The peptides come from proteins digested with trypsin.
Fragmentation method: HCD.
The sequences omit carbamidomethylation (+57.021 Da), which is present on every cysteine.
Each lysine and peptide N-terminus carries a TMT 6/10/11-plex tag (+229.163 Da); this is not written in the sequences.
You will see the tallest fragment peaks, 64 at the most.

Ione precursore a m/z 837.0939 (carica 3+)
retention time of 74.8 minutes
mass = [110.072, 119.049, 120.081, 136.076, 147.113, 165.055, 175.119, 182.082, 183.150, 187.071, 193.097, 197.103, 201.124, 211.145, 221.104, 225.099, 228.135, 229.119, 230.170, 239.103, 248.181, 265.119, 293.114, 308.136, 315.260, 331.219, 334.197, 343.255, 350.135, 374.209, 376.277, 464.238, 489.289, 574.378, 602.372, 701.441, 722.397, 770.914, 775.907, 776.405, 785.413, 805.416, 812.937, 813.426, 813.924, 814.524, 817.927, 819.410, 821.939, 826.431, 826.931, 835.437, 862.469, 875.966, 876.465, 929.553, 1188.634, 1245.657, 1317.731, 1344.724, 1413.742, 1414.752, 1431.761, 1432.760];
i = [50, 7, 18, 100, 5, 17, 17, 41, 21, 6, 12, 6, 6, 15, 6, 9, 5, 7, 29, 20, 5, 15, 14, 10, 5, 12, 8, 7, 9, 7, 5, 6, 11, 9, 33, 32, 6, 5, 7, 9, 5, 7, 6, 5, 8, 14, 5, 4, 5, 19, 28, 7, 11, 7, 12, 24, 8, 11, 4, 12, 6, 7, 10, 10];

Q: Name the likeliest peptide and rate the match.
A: TTGIVLDSGDGVSHTVPIYEGY, very strong

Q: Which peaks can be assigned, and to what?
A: y1 = 182.08 | y2 = 239.10 | b1 = 331.22 | b3 = 489.29 | b4 = 602.37 | b5 = 701.44 | b6 = 814.52 | b7 = 929.55 | b10 = 1188.63 | b11 = 1245.66 | b12 = 1344.72 | b13 = 1431.76 | b15(2+) = 835.44 | y3-H2O = 350.14 | b13-H2O = 1413.74 | b14-H2O(2+) = 775.91 | b15-H2O(2+) = 826.43 | b16-H2O(2+) = 875.97 | a4 = 574.38 | internal PI-CO = 183.15 | internal EG = 187.07 | internal SH-CO = 197.10 | internal TV = 201.12 | internal PI = 211.15 | internal SH = 225.10 | internal LD = 229.12 | internal YE-CO = 265.12 | internal YE = 293.11 | internal PIY = 374.21 | immonium H = 110.07 | immonium Y = 136.08 | tag ion = 230.17 | b14-H2O(2+) 13C = 776.41 | b15-H2O(2+) 13C = 826.93 | b16-H2O(2+) 13C = 876.47 | b13-H2O 13C = 1414.75 | b13 13C = 1432.76